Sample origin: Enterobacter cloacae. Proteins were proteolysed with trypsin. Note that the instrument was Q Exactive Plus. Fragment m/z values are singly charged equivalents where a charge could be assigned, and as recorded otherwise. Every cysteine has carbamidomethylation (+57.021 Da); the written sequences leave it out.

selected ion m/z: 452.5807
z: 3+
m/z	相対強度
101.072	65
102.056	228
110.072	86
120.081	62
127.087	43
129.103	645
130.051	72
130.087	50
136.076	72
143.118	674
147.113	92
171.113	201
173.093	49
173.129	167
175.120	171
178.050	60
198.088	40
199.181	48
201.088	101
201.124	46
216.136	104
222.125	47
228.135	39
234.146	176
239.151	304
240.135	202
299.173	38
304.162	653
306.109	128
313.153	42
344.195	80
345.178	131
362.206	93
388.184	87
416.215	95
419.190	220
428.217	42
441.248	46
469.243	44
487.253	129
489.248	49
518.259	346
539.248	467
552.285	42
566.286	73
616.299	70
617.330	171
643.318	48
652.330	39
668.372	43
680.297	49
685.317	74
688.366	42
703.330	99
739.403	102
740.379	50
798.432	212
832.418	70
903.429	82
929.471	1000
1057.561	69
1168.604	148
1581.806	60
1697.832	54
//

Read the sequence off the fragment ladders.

Taking the precursor at m/z 452.5807 with its charge of 3+, we get a neutral mass of 1354.720 Da.

y series, C-terminal end first, starting from the mass of water plus a proton (19.018):
y1 175.120: +156.102 = R
y2 304.162: +129.042 = E
y3 419.190: +115.028 = D
y4 518.259: +99.069 = V
y5 617.330: +99.071 = V
y6 688.366: +71.036 = A
y8 832.418: +144.052 = possibly G + S
y9 929.471: +97.053 = P
y10 1057.561: +128.090 = K
MH+ - last y ion: 298.17 = an unassigned stretch

Beginning at a proton (1.007), read the b ions from the N-terminus:
b2 171.113: +170.106 = possibly A + V, or G + L/I
b3 299.173: +128.060 = Q
b? 668.372: +369.199 = an unassigned stretch

The steps fix [gap 170.106]QKP[gap 144.052]AVVDER, where a mass stands for residues that they leave open.

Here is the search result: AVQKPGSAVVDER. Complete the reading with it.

170.106 = AV (calculated 170.106)
144.052 = GS (calculated 144.053)
The whole peptide comes to 1354.720 Da, against 1354.720 measured.

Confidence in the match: 0.99
Peak identities: 175.120 [y1 +R], 304.162 [y2 +E], 419.190 [y3 +D], 518.259 [y4 +V], 617.330 [y5 +V], 688.366 [y6 +A], 832.418 [y8 +GS], 929.471 [y9 +P], 1057.561 [y10 +K], 171.113 [b2 +AV], 299.173 [b3 +Q], 668.372 [b7], 1168.604 [y11-NH3], 143.118 [a2], 228.135 [int VQ], 313.153 [int PGSA], 101.072 [imm Q], 102.056 [imm E]